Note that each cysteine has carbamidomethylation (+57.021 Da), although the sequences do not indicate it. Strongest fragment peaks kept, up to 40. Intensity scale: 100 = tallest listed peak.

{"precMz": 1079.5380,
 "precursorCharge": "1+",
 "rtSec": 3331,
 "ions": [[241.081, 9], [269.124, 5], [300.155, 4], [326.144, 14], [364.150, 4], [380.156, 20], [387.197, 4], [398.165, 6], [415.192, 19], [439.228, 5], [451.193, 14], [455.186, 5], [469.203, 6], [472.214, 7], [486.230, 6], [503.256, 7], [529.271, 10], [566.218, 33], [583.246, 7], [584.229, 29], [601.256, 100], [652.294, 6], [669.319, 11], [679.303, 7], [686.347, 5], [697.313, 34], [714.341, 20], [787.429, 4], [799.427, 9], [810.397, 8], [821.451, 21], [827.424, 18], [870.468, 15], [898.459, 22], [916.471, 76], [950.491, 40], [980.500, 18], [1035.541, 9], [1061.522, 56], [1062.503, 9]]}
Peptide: EERADLIAY (0.99)
Modifications: none; Formula: C47H74N12O17; Calculated monoisotopic mass: 1078.5295 Da; Matched intensity: 62%; Cleavages seen: 8 of 8; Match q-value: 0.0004; Protein: Cytochrome c (CYCS, P99999); Neutral mass: 1078.531 Da; Order taken from the database: none
Ion assignments: [(601.256, "b(5)+"), (1061.522, "precursor-H2O+"), (950.491, "y(8)+"), (697.313, "b(6)-NH3+"), (584.229, "b(5)-NH3+"), (898.459, "b(8)+"), (821.451, "y(7)+"), (714.341, "b(6)+"), (415.192, "b(3)+"), (827.424, "b(7)+"), (870.468, "a(8)+"), (799.427, "a(7)+"), (1062.503, "precursor-NH3+"), (810.397, "b(7)-NH3+"), (472.214, "internal ERAD"), (583.246, "b(5)-H2O+"), (469.203, "b(4)-NH3+"), (486.230, "b(4)+"), (686.347, "a(6)+"), (387.197, "a(3)+"), (300.155, "internal ADL")]

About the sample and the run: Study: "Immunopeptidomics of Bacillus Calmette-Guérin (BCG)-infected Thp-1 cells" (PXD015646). Sample details: organism: Homo sapiens infected with Mycobacterium bovis BCG; strain: THP-1; material: macrophage-like cells (PMA-differentiated); treatment: infection with BCG-GFP; extract: HLA class I-bound peptides (W6/32 immunoprecipitation); fraction: pooled odd HPLC fractions. These peptides were analyzed without prior protease digestion. Source instrument: Orbitrap Fusion Lumos.